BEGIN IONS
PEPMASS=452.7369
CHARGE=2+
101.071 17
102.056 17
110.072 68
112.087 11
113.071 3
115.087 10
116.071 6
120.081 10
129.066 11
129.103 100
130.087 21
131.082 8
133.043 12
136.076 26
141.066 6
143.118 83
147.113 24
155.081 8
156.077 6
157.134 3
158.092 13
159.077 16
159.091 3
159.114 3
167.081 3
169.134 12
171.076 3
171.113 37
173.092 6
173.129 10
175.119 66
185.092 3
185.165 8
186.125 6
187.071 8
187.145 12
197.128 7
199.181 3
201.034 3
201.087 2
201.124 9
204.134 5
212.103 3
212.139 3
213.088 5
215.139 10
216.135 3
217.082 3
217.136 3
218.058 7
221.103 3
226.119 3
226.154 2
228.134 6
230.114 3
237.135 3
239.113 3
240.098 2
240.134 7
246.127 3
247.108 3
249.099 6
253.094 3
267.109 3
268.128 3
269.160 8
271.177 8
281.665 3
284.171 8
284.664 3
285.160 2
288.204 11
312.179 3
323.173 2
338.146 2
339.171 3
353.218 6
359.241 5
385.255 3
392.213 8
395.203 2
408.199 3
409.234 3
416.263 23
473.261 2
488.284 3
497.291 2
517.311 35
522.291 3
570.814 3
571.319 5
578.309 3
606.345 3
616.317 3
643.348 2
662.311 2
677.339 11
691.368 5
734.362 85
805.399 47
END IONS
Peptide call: VAGC(cam)TGALR - 99%
Modifications: carbamidomethylation on C4
Precursor mass error: -0.4 ppm
Cleavages seen: 8 of 8
Organism: Neurospora crassa
Stretches of unproven order: none
Annotation:
| m/z | ion |
|---|---|
| 112.087 | R-NH3 immonium |
| 133.043 | C(cam) immonium |
| 143.118 | a2 |
| 158.092 | y1-NH3 |
| 171.113 | b2 |
| 175.119 | y1 |
| 212.103 | int TGA-H2O |
| 228.134 | b3 |
| 230.114 | int TGA |
| 271.177 | y2-NH3 |
| 288.204 | y2 |
| 339.171 | y6++ |
| 359.241 | y3 |
| 416.263 | y4 |
| 517.311 | y5 |
| 677.339 | y6 |
| 734.362 | y7 |
| 805.399 | y8 |

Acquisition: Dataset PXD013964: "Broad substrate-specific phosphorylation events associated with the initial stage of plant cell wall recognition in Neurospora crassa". The origin of the sample is Neurospora crassa. Sample conditions: strain: FGSC 2489; genotype: wild type; medium: Vogel's salts, pre-grown on 2% sucrose; treatment: D-galacturonic acid + L-rhamnose; dose: 1 mM each; time: 2 minute. Protease for the digest: trypsin. Mass spectrometer: Q Exactive.